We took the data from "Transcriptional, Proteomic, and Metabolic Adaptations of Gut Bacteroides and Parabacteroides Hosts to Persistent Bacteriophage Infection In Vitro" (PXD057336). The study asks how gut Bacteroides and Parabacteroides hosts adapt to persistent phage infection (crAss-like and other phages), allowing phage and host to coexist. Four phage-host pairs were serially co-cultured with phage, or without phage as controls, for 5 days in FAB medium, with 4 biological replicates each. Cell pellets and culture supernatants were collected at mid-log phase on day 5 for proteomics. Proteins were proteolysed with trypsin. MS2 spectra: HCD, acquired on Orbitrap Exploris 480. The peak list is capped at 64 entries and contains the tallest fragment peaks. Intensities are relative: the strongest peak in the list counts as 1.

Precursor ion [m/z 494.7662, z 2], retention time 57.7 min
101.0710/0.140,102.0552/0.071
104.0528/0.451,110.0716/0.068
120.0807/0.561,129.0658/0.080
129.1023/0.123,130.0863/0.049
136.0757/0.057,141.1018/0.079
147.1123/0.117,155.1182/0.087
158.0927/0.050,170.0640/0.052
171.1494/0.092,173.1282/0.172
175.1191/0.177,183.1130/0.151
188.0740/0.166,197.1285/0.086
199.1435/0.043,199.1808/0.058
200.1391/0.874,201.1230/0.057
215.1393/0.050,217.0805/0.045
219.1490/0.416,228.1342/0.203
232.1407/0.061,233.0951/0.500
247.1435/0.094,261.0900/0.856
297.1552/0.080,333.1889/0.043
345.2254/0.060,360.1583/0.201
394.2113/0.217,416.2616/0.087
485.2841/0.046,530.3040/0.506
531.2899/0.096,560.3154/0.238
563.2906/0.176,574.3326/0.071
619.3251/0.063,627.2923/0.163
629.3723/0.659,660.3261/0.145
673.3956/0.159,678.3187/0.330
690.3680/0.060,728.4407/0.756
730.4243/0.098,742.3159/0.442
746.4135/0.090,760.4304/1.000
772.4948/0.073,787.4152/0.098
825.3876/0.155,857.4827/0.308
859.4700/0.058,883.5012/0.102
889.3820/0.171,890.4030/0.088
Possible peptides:
- MEVVNALGR (probable, 95%)
Modified residues: none; Intensity explained: 37%; Bonds covered: 8 of 8; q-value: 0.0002
Interpreted peaks:
261.09  b2+
728.44  y7+
629.37  y6+
530.30  y5+
233.10  a2+
104.05  imm M
857.48  y8+
360.16  b3+
175.12  y1+
416.26  y4+
102.06  imm E
232.14  y2+
345.23  y3+
158.09  y1-NH3+